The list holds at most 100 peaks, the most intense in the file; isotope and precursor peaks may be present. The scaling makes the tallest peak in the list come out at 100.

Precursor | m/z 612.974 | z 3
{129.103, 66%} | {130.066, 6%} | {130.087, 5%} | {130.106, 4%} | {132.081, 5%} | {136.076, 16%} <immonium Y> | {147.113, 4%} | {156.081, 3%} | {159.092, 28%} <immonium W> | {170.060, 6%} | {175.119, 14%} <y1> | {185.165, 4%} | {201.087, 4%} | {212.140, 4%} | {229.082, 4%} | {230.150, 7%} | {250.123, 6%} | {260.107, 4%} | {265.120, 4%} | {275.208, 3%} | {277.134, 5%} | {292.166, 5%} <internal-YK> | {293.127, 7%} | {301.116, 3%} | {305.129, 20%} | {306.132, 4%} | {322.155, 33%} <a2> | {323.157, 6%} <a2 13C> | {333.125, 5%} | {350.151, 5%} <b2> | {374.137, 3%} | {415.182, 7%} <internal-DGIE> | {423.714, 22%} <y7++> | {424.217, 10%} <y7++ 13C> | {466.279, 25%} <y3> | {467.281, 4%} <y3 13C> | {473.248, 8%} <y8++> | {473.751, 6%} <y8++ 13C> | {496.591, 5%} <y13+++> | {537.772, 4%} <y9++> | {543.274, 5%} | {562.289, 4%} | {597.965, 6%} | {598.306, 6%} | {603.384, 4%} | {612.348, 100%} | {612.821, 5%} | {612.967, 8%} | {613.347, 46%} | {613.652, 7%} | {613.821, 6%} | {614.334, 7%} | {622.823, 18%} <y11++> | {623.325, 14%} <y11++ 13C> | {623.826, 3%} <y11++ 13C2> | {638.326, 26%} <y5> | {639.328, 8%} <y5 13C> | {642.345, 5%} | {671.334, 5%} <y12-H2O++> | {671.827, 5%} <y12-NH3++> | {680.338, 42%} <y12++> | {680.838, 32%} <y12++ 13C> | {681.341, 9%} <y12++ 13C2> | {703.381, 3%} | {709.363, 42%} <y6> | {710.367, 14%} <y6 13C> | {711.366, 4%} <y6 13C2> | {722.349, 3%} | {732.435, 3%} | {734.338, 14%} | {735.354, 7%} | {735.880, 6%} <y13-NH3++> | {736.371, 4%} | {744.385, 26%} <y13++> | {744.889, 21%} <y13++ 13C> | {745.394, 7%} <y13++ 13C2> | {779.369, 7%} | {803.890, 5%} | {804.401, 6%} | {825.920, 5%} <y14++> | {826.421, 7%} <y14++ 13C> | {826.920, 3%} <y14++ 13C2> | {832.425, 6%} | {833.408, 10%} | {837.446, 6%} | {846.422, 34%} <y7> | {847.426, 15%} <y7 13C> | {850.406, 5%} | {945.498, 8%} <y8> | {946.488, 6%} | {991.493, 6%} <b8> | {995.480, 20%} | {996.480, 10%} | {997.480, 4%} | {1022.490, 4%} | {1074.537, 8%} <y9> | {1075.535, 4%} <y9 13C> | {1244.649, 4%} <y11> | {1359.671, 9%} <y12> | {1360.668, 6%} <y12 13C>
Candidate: WYKDGIEVHAGDKYR [99%]
Modifications: none | Formula: C84H121N23O24 | Calculated monoisotopic mass: 1835.8955 Da | Explained intensity: 53% | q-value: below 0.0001 | Protein match: Titin (Ttn, A2ASS6) | Neutral mass: 1835.900 Da | Residues the ladder does not order: G5-I6, G11-D12, K13-Y14

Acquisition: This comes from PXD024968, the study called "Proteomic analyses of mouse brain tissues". Species sampled: Mus musculus. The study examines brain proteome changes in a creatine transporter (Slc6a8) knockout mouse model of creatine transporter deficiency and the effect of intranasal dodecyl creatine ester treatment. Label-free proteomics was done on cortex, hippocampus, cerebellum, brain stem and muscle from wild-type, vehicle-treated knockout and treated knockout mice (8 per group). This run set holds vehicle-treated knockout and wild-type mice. Cleavage enzyme: trypsin. Instrument = Q Exactive HF; fragmentation = HCD.